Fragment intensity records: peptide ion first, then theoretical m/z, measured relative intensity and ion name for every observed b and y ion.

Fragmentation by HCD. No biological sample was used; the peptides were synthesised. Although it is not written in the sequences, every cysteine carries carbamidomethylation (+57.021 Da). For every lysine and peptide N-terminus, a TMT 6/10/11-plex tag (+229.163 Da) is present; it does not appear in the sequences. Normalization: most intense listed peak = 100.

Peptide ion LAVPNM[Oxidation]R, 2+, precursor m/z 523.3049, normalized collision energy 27
175.119 = 33 y1, 322.154 = 3 y2, 343.254 = 48 b1, 414.291 = 27 b2, 513.360 = 100 b3, 533.250 = 22 y4, 632.318 = 6 y5, 703.356 = 17 y6, 724.456 = 12 b5, 871.491 = 5 b6

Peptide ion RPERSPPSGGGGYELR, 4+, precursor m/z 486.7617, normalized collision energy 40
175.119 = 100 y1, 193.639 = 18 b1(2+), 256.827 = 22 b4(3+), 288.203 = 85 y2, 290.658 = 6 y4(2+), 306.687 = 9 b3(2+), 318.189 = 10 b6(3+), 347.680 = 7 y6(2+), 350.540 = 16 b7(3+), 379.551 = 9 b8(3+),
384.738 = 10 b4(2+), 386.271 = 19 b1, 398.558 = 10 b9(3+), 417.246 = 82 y3, 417.565 = 13 b10(3+), 428.254 = 6 b5(2+), 436.572 = 13 b11(3+), 455.579 = 19 b12(3+), 545.270 = 12 y11(2+), 552.948 = 12 b14(3+),
568.822 = 9 b8(2+), 580.309 = 39 y4, 597.333 = 12 b9(2+), 625.844 = 9 b10(2+), 637.330 = 42 y5, 654.354 = 10 b11(2+), 682.865 = 39 b12(2+), 694.352 = 28 y6, 731.358 = 6 y14(2+), 751.373 = 43 y7,
764.397 = 7 b13(2+), 779.884 = 6 y15(2+), 808.395 = 40 y8, 895.427 = 39 y9, 992.480 = 16 y10, 1089.532 = 7 y11

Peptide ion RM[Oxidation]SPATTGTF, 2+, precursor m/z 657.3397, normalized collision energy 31
166.086 = 100 y1, 267.134 = 89 y2, 324.155 = 16 y3, 386.271 = 16 b1, 394.718 = 16 b5(2+), 425.203 = 16 y4, 445.242 = 20 b6(2+), 495.766 = 23 b7(2+), 524.276 = 41 b8(2+), 526.251 = 12 y5,
574.800 = 44 b9(2+), 620.339 = 14 b3, 694.341 = 22 y7, 788.429 = 11 b5, 889.476 = 13 b6, 990.524 = 7 b7, 1047.545 = 12 b8

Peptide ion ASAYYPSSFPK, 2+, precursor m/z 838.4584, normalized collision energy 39
301.207 = 22 b1, 376.276 = 15 y1, 388.239 = 28 b2, 459.276 = 54 b3, 473.328 = 100 y2, 620.397 = 11 y3, 622.340 = 65 b4, 707.429 = 7 y4, 785.403 = 38 b5, 794.461 = 5 y5,
891.514 = 33 y6, 969.488 = 4 b7, 1054.577 = 7 y7, 1056.520 = 4 b8, 1203.588 = 3 b9, 1217.640 = 2 y8